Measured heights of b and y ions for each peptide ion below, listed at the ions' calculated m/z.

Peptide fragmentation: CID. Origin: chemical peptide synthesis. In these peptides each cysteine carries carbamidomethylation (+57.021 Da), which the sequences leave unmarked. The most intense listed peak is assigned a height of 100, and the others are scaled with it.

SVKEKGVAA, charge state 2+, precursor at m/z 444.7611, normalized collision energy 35
[
pk 351.711 100 <y7(2+)>
pk 702.414 64 <y7>
pk 400.237 44 <b8(2+)>
pk 574.320 32 <y6>
pk 187.108 21 <b2>
pk 728.430 20 <b7>
pk 161.092 15 <y2>
pk 401.245 12 <y8(2+)>
pk 364.719 10 <b7(2+)>
pk 315.203 6 <b3>
pk 572.340 5 <b5>
pk 317.182 4 <y4>
pk 799.467 4 <b8>
pk 629.362 3 <b6>
pk 260.160 2 <y3>
pk 222.626 1 <b4(2+)>
pk 287.663 1 <y6(2+)>
pk 444.245 1 <b4>
]

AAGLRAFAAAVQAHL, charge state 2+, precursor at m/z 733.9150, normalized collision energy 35
[
pk 1198.669 100 <b13>
pk 668.368 76 <b14(2+)>
pk 999.573 40 <b11>
pk 1127.632 37 <b12>
pk 900.505 29 <b10>
pk 269.161 19 <y2>
pk 599.838 18 <b13(2+)>
pk 829.468 15 <b9>
pk 450.756 11 <b10(2+)>
pk 340.198 10 <y3>
pk 500.290 9 <b11(2+)>
pk 564.320 8 <b12(2+)>
pk 758.431 8 <b8>
pk 468.257 7 <y4>
pk 567.325 7 <y5>
pk 638.362 7 <y6>
pk 709.399 7 <y7>
pk 469.288 6 <b5>
pk 415.238 5 <b9(2+)>
pk 662.878 5 <y13(2+)>
pk 687.394 5 <b7>
pk 998.542 5 <y10>
pk 780.436 4 <y8>
pk 540.325 3 <b6>
pk 634.367 3 <y12(2+)>
pk 698.396 3 <y14(2+)>
pk 927.505 3 <y9>
pk 577.825 2 <y11(2+)>
]

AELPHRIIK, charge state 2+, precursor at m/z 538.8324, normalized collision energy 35
[
pk 438.793 100 <y7(2+)>
pk 763.494 60 <y6>
pk 382.250 53 <y6(2+)>
pk 529.382 39 <y4>
pk 930.552 31 <b8>
pk 465.780 23 <b8(2+)>
pk 409.238 21 <b7(2+)>
pk 373.281 18 <y3>
pk 201.087 17 <b2>
pk 817.468 13 <b7>
pk 333.724 8 <y5(2+)>
pk 666.441 7 <y5>
pk 314.171 6 <b3>
pk 704.384 5 <b6>
pk 876.578 5 <y7>
pk 260.197 4 <y2>
pk 352.696 3 <b6(2+)>
pk 503.314 3 <y8(2+)>
pk 548.283 2 <b5>
]

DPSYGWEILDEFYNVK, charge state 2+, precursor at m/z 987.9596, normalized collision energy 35
[
pk 1027.510 100 <y8>
pk 914.425 96 <y7>
pk 1269.636 82 <y10>
pk 1512.737 80 <y12>
pk 948.410 71 <b8>
pk 1140.594 66 <y9>
pk 1061.494 59 <b9>
pk 835.326 56 <b7>
pk 706.283 45 <b6>
pk 799.398 37 <y6>
pk 670.356 32 <y5>
pk 930.446 32 <y15(2+)>
pk 1455.715 31 <y11>
pk 1305.563 23 <b11>
pk 1452.632 21 <b12>
pk 523.287 20 <y4>
pk 1176.521 18 <b10>
pk 520.204 17 <b5>
pk 838.404 17 <y13(2+)>
pk 881.920 16 <y14(2+)>
pk 1615.695 14 <b13>
pk 360.224 13 <y3>
pk 1828.807 12 <b15>
pk 1675.800 9 <y13>
pk 1729.738 6 <b14>
pk 463.182 3 <b4>
pk 728.361 3 <y11(2+)>
pk 1762.832 3 <y14>
pk 300.119 2 <b3>
pk 635.322 1 <y10(2+)>
]